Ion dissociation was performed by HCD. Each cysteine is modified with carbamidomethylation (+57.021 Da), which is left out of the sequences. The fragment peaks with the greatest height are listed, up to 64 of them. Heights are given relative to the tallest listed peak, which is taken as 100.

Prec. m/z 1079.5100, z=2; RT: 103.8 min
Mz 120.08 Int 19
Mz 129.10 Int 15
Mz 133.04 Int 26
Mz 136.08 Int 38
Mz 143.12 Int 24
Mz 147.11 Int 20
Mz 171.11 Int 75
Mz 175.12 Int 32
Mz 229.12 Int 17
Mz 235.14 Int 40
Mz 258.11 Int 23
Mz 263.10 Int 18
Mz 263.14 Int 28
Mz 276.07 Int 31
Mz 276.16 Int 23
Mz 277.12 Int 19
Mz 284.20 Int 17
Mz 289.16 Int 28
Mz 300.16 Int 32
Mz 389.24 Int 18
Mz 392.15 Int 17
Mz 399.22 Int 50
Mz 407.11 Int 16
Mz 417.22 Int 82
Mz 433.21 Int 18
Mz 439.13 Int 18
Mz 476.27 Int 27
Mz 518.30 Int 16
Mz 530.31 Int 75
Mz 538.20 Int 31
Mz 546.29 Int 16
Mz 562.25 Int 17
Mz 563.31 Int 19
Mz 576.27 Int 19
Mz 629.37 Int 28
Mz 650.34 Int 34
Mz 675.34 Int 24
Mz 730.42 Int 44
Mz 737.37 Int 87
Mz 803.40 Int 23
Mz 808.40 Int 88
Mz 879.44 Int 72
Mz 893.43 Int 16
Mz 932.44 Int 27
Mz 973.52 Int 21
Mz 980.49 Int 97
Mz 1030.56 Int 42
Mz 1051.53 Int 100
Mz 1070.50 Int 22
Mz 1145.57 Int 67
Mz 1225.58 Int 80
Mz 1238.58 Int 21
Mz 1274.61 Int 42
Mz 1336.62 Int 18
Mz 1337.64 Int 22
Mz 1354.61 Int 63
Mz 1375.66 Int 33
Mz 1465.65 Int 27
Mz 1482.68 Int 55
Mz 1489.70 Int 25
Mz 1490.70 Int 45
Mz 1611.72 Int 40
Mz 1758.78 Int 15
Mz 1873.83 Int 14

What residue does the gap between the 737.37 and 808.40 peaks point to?
The spacing comes out at 71.03. That corresponds to alanine (A), residue mass 71.04.

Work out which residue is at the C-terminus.
It is lysine (K).

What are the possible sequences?
VALDFEQEM(+15.99)ATVASSSSLEK
Match probability: 0.99
Not ruled out: none in contention

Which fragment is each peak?
147.11  y1
276.16  y2
389.24  y3
476.27  y4
650.34  y6
737.37  y7
808.40  y8
171.11  b2
284.20  b3
399.22  b4
546.29  b5
675.34  b6
803.40  b7
932.44  b8
129.10  y1-H2O
143.12  a2
518.30  a5
300.16  int. ALD
392.15  int. DFE
120.08  Imm-F

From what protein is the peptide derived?
POTE ankyrin domain family member F (POTEF, A5A3E0), residues 919 to 938.

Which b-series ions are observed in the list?
b2, b3, b4, b5, b6, b7 and b8.

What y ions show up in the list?
y1, y2, y3, y4, y6, y7 and y8.